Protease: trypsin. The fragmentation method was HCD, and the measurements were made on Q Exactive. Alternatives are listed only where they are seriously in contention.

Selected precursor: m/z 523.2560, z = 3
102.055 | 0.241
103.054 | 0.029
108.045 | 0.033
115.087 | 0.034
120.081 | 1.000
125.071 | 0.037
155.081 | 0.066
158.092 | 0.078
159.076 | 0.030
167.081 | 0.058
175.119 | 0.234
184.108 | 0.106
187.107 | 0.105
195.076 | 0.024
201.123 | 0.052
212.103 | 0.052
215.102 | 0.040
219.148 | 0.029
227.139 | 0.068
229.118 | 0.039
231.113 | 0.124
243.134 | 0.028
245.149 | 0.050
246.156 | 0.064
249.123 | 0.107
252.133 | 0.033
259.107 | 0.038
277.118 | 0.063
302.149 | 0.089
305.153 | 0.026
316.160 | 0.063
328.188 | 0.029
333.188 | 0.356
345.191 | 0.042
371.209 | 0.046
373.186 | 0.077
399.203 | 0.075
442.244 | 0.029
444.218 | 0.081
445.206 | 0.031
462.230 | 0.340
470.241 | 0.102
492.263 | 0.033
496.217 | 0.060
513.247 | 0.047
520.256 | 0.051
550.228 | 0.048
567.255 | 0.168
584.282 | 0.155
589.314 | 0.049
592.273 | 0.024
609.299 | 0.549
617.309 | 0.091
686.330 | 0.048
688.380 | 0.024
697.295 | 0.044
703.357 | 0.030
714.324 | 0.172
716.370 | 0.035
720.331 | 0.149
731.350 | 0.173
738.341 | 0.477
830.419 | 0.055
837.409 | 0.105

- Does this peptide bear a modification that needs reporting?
  Modifications to report: none.

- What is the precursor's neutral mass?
  Take the m/z, subtract 1.00728, multiply what remains by 3, and you get 1566.746 Da.

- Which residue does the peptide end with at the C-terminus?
  That is arginine (R).

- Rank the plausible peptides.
  NPPGFAFVEFESAR
ID confidence: firm, 99%
Not ruled out: nothing close

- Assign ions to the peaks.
  102.055 imm(E) | 120.081 imm(F) | 155.081 internal PG | 158.092 y1-NH3 | 159.076 internal SA | 175.119 y1 | 184.108 a2 | 195.076 b2-NH3 | 201.123 internal VE-CO | 212.103 b2 | 229.118 internal VE | 246.156 y2 | 249.123 internal EF-CO | 252.133 internal PPG | 259.107 internal EF-H2O | 277.118 internal EF | 302.149 internal PGF | 305.153 y5++ | 316.160 y3-NH3 | 333.188 y3 | 373.186 internal PGFA | 399.203 internal PPGF | 444.218 y4-H2O | 445.206 y4-NH3 | 462.230 y4 | 470.241 internal PPGFA | 496.217 b5-NH3 | 513.247 b5 | 520.256 internal PGFAF | 567.255 b6-NH3 | 584.282 b6 | 592.273 y5-NH3 | 609.299 y5 | 617.309 internal PPGFAF | 703.357 a7 | 714.324 b7-NH3 | 720.331 y6-H2O | 731.350 b7 | 738.341 y6 | 830.419 b8 | 837.409 y7

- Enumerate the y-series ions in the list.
  y1, y2, y3, y4, y5, y6 and y7.

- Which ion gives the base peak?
  That peak, m/z 120.081, is imm(F): the immonium ion of phenylalanine.

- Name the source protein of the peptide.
  Serine/arginine-rich splicing factor x16 (x16, Q9V3V0), residues 42 to 55.

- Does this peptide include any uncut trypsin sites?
  No.